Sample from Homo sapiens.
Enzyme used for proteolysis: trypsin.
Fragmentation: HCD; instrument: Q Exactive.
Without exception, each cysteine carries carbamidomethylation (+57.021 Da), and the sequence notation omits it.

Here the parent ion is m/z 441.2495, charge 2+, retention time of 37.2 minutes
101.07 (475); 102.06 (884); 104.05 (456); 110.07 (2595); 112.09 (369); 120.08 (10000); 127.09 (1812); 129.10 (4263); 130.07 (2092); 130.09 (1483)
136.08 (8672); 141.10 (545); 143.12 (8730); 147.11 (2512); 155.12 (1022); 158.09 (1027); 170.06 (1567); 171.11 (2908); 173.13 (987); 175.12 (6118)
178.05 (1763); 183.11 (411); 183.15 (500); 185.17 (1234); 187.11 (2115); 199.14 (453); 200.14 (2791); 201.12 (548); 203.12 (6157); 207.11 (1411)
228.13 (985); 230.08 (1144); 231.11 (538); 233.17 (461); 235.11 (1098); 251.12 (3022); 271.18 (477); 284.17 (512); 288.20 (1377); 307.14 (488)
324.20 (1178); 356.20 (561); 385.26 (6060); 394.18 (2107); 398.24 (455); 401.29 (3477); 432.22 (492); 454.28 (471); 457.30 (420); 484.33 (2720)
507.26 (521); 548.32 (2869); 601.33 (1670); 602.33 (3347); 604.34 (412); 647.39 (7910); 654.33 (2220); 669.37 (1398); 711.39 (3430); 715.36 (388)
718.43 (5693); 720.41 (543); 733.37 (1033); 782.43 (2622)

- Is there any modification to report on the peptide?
  Yes, specifically oxidation on M4.

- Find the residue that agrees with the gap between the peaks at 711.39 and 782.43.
  Between the peaks lies a gap of 71.04, matching alanine (A), for which the residue mass is 71.04.

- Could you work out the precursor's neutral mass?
  It comes to 880.484 Da, via (m/z − 1.00728) × 2.

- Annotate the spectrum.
  a2 (143.12) | Y immonium (136.08) | y5-64 (647.39) | y1 (175.12) | y6-64 (718.43) | y3 (401.29) | y5 (711.39) | b2 (171.11) | y4 (548.32) | y4-64 (484.33) | y6 (782.43) | y2 (288.20) | y5-64(2+) (324.20) | y1-17 (158.09) | y5(2+) (356.20) | y2-17 (271.18) | M immonium (104.05) | R-17 immonium (112.09)

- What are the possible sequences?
  VAYM[Oxidation]ILR (confidence 99%)

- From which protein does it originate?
  Probable fibrosin-1 (FBRS, Q9HAH7), residues 93 to 99.

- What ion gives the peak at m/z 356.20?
  m/z 356.20 is y5(2+): the last 5 residues (YMILR), charge 2+.

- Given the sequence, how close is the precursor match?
  theoretical_mz=441.2493; error=+0.4 ppm.

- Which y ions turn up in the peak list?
  y1, y2, y3, y4, y5 and y6.